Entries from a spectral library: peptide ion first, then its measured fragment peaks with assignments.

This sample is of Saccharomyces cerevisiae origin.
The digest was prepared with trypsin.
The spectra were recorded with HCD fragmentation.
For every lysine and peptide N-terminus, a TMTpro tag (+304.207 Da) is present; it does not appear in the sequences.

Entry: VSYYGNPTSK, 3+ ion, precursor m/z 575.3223
119.049,2
136.076,89 (immonium Y)
136.079,2
139.087,2
149.527,2
149.532,3
149.537,2
153.102,2
167.081,2
171.076,3
171.113,23 (internal-PT-28)
172.071,3 (internal-GN)
178.397,6
181.097,6 (internal-PT-18)
193.097,1 (internal-YG-28)
195.076,2
199.107,14 (internal-PT)
212.103,1 (internal-NP)
221.092,4 (internal-YG)
223.107,1 (internal-SY-28)
230.170,11
233.180,3
250.118,1
251.102,4 (internal-SY)
268.129,4
269.679,2 (y2^2+)
270.144,2
279.097,4
290.113,3
299.139,2
302.193,2
305.214,15 (intact tag)
320.124,2
320.204,1 (y3^2+)
325.195,2
335.135,5 (internal-YGN)
335.198,1
348.119,2
350.719,6
359.724,6 (y4-18^2+)
368.730,37 (y4^2+)
376.288,10 (a1)
385.722,2
388.288,10
390.714,1
399.719,4
403.280,1
404.283,37 (b1)
408.232,2
408.724,7
428.230,2
436.743,1
437.235,2
451.320,47 (y1)
463.320,2 (a2)
473.304,11 (b2-18)
491.315,45 (b2)
520.341,5 (y2-18)
537.350,3
538.352,95 (y2)
548.373,2
550.388,5
603.379,3
608.374,3
621.389,6 (y3-18)
624.368,1
625.380,1
626.383,24 (a3)
631.373,2
636.367,22 (b3-18)
639.399,68 (y3)
649.384,35
653.377,3
654.378,100 (b3)
663.472,3
718.441,11 (y4-18)
736.452,50 (y4)
754.915,1
789.446,14 (a4)
793.436,3
805.440,3
817.441,32 (b4)
833.469,2 (y5-17)
856.452,1 (b5-18)
872.479,2
873.468,2
874.462,67 (b5)
890.489,5 (y6-17)
891.488,13
907.516,2 (y6)
943.483,15
960.509,13 (a6)
971.478,4 (b6-17)
988.504,52 (b6)
989.565,1
990.566,1
992.571,2
993.576,3
994.467,2
995.577,2
Conf.: 0.99